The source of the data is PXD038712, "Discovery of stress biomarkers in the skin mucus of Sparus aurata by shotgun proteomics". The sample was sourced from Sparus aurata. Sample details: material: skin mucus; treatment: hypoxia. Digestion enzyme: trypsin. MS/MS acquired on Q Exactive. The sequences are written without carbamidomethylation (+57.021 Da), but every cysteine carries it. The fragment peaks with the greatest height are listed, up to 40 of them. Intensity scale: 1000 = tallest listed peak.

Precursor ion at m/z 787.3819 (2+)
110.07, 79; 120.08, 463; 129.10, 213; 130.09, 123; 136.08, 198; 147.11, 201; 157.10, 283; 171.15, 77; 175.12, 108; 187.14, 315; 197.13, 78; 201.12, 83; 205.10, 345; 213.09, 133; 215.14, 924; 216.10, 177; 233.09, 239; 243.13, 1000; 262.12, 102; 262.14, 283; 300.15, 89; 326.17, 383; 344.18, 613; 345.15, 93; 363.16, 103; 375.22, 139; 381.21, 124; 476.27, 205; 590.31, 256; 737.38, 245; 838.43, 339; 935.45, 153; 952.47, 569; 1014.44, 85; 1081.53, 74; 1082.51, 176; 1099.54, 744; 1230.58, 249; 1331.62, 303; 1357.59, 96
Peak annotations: 147.11 y1 +K, 262.14 y2 +D, 375.22 y3 +L, 476.27 y4 +T, 590.31 y5 +N, 737.38 y6 +F, 838.43 y7 +T, 952.47 y8 +N, 1099.54 y9 +F, 1230.58 y10 +M, 1331.62 y11 +T, 243.13 b2 +LE, 344.18 b3 +T, 129.10 y1-H2O, 130.09 y1-NH3, 935.45 y8-NH3, 1081.53 y9-H2O, 1082.51 y9-NH3, 326.17 b3-H2O, 215.14 a2, 205.10 internal TM-CO, 216.10 internal NT, 233.09 internal TM, 262.12 internal FN, 345.15 internal FNT-H2O, 363.16 internal FNT, 120.08 Imm-F
Candidate sequences:
1. LETMFNTFNTLDK (0.99)
Modified residues: none | Calculated mass: 1572.7494 Da | Intensity explained: 83% | Bond coverage: 11 of 12 | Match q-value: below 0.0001 | Organism: Sparus aurata